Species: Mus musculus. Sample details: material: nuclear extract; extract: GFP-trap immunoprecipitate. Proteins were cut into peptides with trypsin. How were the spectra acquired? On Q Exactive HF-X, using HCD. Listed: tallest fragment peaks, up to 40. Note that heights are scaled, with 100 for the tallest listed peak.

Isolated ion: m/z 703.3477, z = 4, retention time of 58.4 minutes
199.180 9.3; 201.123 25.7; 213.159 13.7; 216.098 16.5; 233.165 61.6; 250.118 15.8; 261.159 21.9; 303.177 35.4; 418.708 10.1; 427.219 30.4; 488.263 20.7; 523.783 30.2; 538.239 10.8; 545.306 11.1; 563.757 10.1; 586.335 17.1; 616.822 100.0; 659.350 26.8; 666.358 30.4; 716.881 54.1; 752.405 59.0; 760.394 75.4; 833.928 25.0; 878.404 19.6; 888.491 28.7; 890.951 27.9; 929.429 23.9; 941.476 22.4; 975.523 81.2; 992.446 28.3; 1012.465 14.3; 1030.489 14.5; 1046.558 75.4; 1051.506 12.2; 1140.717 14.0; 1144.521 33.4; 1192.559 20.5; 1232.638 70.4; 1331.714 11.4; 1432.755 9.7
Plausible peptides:
1. LFTAHNNMTNYATVWASKTNLEQR (0.99)
Modifications: none
Calculated monoisotopic mass: 2809.3606 Da
Error: +0.4 ppm
Backbone bonds with an ion: 15 of 23
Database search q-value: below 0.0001
Source protein: ATP-dependent RNA helicase A (Dhx9, O70133)
Organism: Mus musculus
Stretches of unproven order: L1-F2, T3-M8, L21-E22, Q23-R24
Peak assignments:
* 201.123 = int. TV
* 216.098 = int. TN
* 233.165 = a(2)
* 261.159 = b(2)
* 303.177 = y(2)
* 488.263 = y(8)^2
* 523.783 = y(9)^2
* 545.306 = y(4)
* 563.757 = b(10)-H2O^2
* 616.822 = y(10)^2
* 659.350 = y(5)
* 666.358 = y(11)^2
* 716.881 = y(12)^2
* 752.405 = y(13)^2
* 760.394 = y(6)
* 833.928 = y(14)^2
* 888.491 = y(7)
* 890.951 = y(15)^2
* 929.429 = b(8)
* 941.476 = y(16)^2
* 975.523 = y(8)
* 1012.465 = b(9)-H2O
* 1046.558 = y(9)
* 1144.521 = b(10)
* 1232.638 = y(10)
* 1331.714 = y(11)
* 1432.755 = y(12)